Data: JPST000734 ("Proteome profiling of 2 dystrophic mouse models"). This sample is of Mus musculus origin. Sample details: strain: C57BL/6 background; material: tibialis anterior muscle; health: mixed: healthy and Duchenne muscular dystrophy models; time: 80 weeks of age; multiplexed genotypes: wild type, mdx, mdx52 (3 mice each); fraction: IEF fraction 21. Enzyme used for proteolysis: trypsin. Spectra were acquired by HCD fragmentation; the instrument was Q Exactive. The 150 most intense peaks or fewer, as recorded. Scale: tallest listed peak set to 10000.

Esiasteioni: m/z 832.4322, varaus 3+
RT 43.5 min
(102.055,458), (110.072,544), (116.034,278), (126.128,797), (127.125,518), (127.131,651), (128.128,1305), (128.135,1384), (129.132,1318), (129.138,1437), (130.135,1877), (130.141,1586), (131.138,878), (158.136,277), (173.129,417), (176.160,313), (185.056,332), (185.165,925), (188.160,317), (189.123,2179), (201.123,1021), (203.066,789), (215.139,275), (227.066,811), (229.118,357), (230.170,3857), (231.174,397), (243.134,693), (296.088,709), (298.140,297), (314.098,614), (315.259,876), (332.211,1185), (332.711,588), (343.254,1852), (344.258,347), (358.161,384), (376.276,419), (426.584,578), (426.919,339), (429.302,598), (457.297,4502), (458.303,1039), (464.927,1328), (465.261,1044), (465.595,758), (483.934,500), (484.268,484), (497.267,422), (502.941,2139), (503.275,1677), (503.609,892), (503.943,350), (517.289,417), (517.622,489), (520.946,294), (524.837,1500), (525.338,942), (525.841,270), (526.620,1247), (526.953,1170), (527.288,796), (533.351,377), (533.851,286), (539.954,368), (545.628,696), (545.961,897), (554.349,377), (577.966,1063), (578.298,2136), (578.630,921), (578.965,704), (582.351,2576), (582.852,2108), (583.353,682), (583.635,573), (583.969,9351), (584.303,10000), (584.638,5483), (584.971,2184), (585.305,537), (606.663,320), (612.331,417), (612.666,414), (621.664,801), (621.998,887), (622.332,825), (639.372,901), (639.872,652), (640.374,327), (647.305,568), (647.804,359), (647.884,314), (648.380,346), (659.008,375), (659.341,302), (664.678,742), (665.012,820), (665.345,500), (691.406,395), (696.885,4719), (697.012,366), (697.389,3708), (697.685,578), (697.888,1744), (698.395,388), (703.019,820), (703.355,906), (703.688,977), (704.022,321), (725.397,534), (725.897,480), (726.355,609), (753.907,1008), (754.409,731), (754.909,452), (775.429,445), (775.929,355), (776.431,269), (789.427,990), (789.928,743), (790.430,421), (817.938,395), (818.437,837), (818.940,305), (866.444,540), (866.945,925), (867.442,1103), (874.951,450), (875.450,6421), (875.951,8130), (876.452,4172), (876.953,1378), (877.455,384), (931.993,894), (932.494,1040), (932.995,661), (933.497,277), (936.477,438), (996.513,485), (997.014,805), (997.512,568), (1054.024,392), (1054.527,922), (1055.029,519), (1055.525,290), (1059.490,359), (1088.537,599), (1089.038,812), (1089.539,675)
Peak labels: 189.123 (y2 +VA); 343.254 (b1 +[TMT6plex]-L); 457.297 (b2 +N); 554.349 (b3 +P); 691.406 (b4 +H); 524.837 (b5++ +K[TMT6plex]); 582.351 (b6++ +D); 639.372 (b7++ +N); 696.885 (b8++ +D); 725.397 (b9++ +G); 753.907 (b10++ +G); 789.427 (b11++ +A); 817.938 (b12++ +G); 875.450 (b13++ +D); 931.993 (b14++ +L); 996.513 (b15++ +E); 1054.024 (b16++ +D); 866.444 (b13-H2O++); 1088.537 (b17-H2O++); 315.259 (a1); 429.302 (a2); 358.161 (internal DLE); 936.477 (internal PHK[TMT6plex]DND); 102.055 (imm(E)); 110.072 (imm(H)); 230.170 (tag ion); 126.128 (reporter); 127.125 (reporter); 127.131 (reporter); 128.128 (reporter); 128.135 (reporter); 129.132 (reporter); 129.138 (reporter); 130.135 (reporter); 130.141 (reporter); 131.138 (reporter); 231.174 (tag ion iso1); 344.258 (b1 iso1); 458.303 (b2 iso1); 525.338 (b5++ iso1); 525.841 (b5++ iso2); 582.852 (b6++ iso1); 583.353 (b6++ iso2); 639.872 (b7++ iso1); 640.374 (b7++ iso2); 697.389 (b8++ iso1); 697.888 (b8++ iso2); 698.395 (b8++ iso3); 725.897 (b9++ iso1); 754.409 (b10++ iso1); 754.909 (b10++ iso2); 789.928 (b11++ iso1); 790.430 (b11++ iso2); 866.945 (b13-H2O++ iso1); 867.442 (b13-H2O++ iso2); 875.951 (b13++ iso1); 876.452 (b13++ iso2); 876.953 (b13++ iso3); 932.494 (b14++ iso1); 932.995 (b14++ iso2); 933.497 (b14++ iso3); 997.014 (b15++ iso1); 997.512 (b15++ iso2); 1054.527 (b16++ iso1); 1055.029 (b16++ iso2); 1055.525 (b16++ iso3); 1089.038 (b17-H2O++ iso1); 1089.539 (b17-H2O++ iso2)
Likeliest peptide: [TMT6plex]-LNPHK[TMT6plex]DNDGGAGDLEDSLVA
Chance of being right: 99%
Monoisotopic mass: 2494.2705 Da
Cleavages seen: 17 of 19
Protein match: Protein phosphatase 1B (Ppm1b, P36993)
Protein positions: 370-389
Taxon: Mus musculus
Cleavage: one end was not made by the enzyme
Residues whose order the peaks leave open: S17-L18, V19-A20